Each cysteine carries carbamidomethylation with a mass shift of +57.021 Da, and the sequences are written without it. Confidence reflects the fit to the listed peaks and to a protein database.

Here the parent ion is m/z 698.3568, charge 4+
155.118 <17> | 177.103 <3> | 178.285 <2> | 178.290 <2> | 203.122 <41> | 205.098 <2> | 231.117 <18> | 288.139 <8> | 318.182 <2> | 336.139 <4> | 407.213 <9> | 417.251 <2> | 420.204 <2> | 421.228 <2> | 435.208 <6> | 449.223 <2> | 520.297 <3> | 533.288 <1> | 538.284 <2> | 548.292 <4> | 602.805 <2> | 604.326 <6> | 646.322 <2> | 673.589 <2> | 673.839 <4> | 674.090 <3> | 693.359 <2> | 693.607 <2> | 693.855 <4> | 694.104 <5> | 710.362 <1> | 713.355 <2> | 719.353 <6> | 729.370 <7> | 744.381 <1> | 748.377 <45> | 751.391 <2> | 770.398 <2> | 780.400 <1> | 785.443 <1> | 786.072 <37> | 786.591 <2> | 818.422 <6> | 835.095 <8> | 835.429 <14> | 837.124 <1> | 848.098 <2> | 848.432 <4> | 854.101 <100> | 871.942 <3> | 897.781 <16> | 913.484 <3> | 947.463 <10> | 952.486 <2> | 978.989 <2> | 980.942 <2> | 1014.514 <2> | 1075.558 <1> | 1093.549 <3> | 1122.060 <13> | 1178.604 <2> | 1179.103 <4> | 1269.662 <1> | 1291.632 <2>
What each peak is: no assignments
Leading candidate: no peptide assigned
Precursor neutral mass: 2789.398 Da

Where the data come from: Species of origin: Escherichia coli. The study examines how the 30S ribosomal subunit is recruited to mRNAs by ribosomal protein bS1 and RNA polymerase, combining cryo-EM, single-molecule fluorescence and whole-cell cross-linking mass spectrometry. These runs are peptide size-exclusion fractions of one cross-linked E. coli sample enriched by RNA polymerase (RpoB) pull-down, each injected once or twice. Sample conditions: fraction: peptide SEC fraction 7. Protease for the digest: trypsin. The peptide ions were fragmented by HCD; the mass spectrometer was Orbitrap Fusion Lumos.